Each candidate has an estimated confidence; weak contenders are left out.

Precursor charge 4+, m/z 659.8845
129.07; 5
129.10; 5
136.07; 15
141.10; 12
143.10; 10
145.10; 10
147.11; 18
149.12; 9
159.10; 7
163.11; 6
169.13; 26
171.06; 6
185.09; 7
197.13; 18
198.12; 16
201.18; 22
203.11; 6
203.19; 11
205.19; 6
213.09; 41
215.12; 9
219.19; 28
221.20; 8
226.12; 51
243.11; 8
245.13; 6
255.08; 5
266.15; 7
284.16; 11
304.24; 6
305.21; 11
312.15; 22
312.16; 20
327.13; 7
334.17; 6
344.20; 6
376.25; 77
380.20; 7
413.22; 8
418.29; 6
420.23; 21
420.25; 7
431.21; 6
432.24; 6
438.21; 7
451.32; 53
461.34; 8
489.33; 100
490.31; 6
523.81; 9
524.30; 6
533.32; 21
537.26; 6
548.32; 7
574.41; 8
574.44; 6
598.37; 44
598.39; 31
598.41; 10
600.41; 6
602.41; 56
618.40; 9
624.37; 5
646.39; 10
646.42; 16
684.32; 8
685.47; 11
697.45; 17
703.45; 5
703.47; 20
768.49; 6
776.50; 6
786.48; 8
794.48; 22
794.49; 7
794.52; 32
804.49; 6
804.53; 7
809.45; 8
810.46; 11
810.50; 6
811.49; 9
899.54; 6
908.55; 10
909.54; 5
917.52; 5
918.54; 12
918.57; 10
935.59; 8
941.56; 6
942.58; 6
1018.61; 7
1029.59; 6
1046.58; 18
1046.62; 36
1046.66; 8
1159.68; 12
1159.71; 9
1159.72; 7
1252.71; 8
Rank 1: [iTRAQ8plex]-ALLTTNQLPQPDVFPVFK[iTRAQ8plex], 99%
Mods: an iTRAQ 8-plex tag on the N-terminus and an iTRAQ 8-plex tag on K18
Mass error: -4.2 ppm
Matched intensity: 35%
Protein match: Protein AATF (Aatf, Q9JKX4)
Organism: Mus musculus
Precursor neutral mass: 2635.509 Da
Matched peaks: [(376.25, "b1"), (451.32, "y1"), (461.34, "a2"), (489.33, "b2"), (537.26, "internal PQPDV"), (574.41, "a3"), (598.39, "y2"), (602.41, "b3"), (697.45, "y3"), (703.47, "b4"), (794.52, "y4"), (804.53, "b5"), (918.54, "b6"), (1018.61, "a7"), (1029.59, "b7-NH3"), (1046.62, "b7"), (1159.71, "b8"), (1252.71, "y8")]

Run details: Sample origin: Mus musculus. Sample details: material: cultured fibroblast cells; time: 24 h treatment; medium: DMEM with 10% fetal bovine serum; mixed in run: normal NIH-3T3 and Ras-transformed NIH-3T3 cells treated with vehicle (DMSO), geldanamycin, PU-H71 or pochoxime A. enzyme=trypsin. Instrument = TripleTOF 5600.